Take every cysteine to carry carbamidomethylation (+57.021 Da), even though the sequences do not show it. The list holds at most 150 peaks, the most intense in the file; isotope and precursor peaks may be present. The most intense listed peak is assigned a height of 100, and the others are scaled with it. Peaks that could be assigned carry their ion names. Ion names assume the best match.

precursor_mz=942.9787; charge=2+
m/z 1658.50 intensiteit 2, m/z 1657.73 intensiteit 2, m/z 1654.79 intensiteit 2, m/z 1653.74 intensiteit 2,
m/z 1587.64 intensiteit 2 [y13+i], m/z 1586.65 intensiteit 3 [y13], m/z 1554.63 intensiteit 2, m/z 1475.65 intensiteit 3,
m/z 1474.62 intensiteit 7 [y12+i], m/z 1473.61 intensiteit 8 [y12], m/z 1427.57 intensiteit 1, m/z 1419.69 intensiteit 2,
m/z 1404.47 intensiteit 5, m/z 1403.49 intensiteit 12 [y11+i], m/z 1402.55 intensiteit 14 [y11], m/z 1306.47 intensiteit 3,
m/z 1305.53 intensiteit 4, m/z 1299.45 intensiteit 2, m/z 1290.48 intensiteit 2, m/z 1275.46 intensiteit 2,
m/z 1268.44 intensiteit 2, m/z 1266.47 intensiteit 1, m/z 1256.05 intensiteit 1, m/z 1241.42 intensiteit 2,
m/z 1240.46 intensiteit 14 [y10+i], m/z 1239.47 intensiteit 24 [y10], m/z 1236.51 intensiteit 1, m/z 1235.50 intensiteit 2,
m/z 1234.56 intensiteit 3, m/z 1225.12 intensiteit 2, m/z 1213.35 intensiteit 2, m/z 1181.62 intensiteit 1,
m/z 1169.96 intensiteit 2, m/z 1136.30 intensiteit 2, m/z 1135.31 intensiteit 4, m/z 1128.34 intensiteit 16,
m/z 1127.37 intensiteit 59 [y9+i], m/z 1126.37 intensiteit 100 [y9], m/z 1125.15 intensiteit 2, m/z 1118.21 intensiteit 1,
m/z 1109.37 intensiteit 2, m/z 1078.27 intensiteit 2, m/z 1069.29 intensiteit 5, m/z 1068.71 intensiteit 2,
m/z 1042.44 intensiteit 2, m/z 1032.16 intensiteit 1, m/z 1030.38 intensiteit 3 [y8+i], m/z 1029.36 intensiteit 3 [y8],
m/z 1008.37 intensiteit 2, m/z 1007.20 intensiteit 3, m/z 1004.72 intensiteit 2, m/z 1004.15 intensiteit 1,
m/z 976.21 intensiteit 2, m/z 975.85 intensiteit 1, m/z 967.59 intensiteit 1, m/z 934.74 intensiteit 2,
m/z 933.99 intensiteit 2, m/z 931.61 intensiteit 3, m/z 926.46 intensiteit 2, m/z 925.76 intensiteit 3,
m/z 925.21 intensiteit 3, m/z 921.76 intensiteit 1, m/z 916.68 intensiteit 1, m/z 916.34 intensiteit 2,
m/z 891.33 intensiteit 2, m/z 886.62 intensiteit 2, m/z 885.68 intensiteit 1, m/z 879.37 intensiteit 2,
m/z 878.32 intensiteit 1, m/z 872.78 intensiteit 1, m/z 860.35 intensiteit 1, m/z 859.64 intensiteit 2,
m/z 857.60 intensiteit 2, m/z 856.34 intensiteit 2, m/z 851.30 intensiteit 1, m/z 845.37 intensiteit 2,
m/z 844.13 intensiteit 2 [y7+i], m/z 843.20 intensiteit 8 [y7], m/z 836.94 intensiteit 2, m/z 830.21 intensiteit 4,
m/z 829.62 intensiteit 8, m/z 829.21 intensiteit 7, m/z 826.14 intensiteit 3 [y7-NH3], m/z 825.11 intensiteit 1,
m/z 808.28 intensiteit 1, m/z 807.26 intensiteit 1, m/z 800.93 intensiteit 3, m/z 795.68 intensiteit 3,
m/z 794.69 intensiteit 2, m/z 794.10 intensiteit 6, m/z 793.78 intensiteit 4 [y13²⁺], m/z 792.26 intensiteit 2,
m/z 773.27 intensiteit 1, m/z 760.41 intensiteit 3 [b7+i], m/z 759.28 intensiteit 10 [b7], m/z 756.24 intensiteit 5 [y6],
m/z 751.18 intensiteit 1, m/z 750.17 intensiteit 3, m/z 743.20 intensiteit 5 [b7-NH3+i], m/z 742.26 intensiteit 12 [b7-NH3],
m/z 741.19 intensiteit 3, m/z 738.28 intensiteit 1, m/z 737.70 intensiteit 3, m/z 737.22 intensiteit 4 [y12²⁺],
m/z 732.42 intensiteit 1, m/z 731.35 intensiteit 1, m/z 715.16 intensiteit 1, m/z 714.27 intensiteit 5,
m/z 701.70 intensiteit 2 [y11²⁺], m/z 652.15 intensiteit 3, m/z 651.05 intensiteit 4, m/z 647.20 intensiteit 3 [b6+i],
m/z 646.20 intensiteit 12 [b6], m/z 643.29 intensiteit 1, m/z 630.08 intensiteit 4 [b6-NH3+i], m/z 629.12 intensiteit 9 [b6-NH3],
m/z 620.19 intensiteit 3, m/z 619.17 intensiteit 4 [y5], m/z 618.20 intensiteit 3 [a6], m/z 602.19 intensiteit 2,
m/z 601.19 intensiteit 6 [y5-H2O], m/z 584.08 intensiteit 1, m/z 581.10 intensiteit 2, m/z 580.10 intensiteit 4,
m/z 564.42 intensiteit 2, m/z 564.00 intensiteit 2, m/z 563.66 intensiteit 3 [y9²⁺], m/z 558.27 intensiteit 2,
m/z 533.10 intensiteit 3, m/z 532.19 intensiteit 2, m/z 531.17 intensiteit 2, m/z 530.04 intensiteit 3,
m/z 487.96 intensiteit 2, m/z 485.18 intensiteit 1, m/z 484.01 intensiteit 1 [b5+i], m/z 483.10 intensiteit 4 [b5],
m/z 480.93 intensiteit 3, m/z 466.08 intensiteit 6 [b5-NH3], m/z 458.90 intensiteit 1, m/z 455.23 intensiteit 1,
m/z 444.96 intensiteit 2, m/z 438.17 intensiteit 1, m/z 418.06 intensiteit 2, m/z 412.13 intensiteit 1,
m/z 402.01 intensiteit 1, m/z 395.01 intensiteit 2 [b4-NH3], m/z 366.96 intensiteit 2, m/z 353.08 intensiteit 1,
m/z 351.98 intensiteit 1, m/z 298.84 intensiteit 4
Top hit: NIALAYLPWSHCQVGR (99%)
Modified residues: only the fixed ones | Elemental formula: C85H129N25O22S | Error: -1.9 ppm | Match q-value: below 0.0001 | Precursor neutral mass: 1883.943 Da | Order taken from the database: N1-A3, C12-R16

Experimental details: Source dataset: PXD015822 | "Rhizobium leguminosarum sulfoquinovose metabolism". Species: Rhizobium cf. leguminosarum. Proteolytic enzyme: trypsin. Instrument: LTQ Orbitrap Elite, CID. Fragments were measured at unit resolution, so match them within 0.5 m/z.